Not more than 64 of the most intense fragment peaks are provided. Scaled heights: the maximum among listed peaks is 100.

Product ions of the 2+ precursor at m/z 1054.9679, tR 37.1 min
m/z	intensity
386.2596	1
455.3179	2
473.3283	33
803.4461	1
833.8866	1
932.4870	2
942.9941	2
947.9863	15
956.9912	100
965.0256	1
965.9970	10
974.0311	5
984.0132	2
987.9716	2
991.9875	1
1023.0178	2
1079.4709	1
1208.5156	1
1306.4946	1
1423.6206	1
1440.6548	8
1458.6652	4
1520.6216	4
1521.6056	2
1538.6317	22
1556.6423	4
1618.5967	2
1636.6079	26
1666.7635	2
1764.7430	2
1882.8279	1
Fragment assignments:
mz,ion
455.3179,y2-H2O
473.3283,y2
803.4461,y5
833.8866,y12-H3PO4++
932.4870,y6
1079.4709,b7-H3PO4
1208.5156,b8-H3PO4
1306.4946,b8
1538.6317,b11-H3PO4
1618.5967,b11-H2O
1636.6079,b11
1666.7635,y12-H3PO4
1764.7430,y12
Best candidate: [+229.1629]-DRS[+79.9663]ENS[+79.9663]VENTDPK[+229.1629]
Posterior probability: 0.90
PTMs: a TMT 6/10/11-plex tag on the N-terminus, phosphorylation on S3, phosphorylation on S6 and a TMT 6/10/11-plex tag on K13
Calculated mass: 2107.9230 Da
Precursor mass error: -0.8 ppm
Bond coverage: 4 of 12
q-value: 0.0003
Protein match: Nucleosome assembly protein (PF3D7_0919000, Q8I2W3)
Location: 4-16
Taxon: Plasmodium falciparum
Observed mass: 2107.921 Da
Order taken from the database: R2-V7, N9-D11, P12-K13

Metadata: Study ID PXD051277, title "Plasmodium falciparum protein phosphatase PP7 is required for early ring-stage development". The sample material stems from Plasmodium falciparum 3D7. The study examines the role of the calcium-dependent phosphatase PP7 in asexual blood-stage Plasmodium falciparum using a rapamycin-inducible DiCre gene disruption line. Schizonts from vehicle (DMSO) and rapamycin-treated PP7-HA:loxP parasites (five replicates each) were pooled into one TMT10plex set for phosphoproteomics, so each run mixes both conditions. Enzyme: trypsin. Spectra were acquired by CID fragmentation; the instrument was Orbitrap Eclipse.